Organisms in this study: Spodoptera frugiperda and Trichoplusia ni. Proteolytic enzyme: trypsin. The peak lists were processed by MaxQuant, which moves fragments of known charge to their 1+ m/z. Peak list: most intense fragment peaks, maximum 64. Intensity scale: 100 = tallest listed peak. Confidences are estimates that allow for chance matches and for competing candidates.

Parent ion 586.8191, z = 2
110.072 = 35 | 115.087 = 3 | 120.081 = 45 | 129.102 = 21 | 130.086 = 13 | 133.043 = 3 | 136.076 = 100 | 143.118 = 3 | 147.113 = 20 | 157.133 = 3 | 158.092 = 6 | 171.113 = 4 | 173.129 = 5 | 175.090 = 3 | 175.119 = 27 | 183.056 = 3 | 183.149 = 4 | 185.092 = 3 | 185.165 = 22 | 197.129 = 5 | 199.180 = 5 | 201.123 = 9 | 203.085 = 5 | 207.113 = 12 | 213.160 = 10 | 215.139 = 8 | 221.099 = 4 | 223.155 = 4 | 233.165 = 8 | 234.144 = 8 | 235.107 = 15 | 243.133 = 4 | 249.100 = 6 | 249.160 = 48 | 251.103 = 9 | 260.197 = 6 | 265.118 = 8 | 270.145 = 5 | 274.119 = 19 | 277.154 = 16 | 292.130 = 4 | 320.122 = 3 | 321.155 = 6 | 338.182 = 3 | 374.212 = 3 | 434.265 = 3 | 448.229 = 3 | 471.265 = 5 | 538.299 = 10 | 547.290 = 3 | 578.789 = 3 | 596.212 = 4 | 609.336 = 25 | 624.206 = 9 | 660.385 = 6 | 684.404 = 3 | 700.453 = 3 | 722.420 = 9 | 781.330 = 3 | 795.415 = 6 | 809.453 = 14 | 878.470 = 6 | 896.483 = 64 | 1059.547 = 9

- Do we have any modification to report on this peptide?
  The answer is no.

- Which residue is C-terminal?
  Arginine, i.e. R.

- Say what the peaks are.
  y_1 +R	175.119
y_2 +Y	338.182
y_4 +SL	538.299
y_5 +A	609.336
y_6 +I	722.420
y_7 +S	809.453
y_8 +S	896.483
y_9 +Y	1059.547
b_2 +LY	277.154
y_1-17	158.092
y_2-17	321.155
y_8-18	878.470
a_2	249.160
SI-28 internal	173.129
SI internal	201.123
YS internal	251.103
immonium Y	136.076

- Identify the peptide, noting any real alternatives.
  LYSSIASLYR
Posterior probability: 99%

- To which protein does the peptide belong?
  peptidylamidoglycolate lyase (SFRICE_013267, A0A2H1WA59, Spodoptera frugiperda), residues 1138 to 1147 (not unique: other genes encoding it, 1).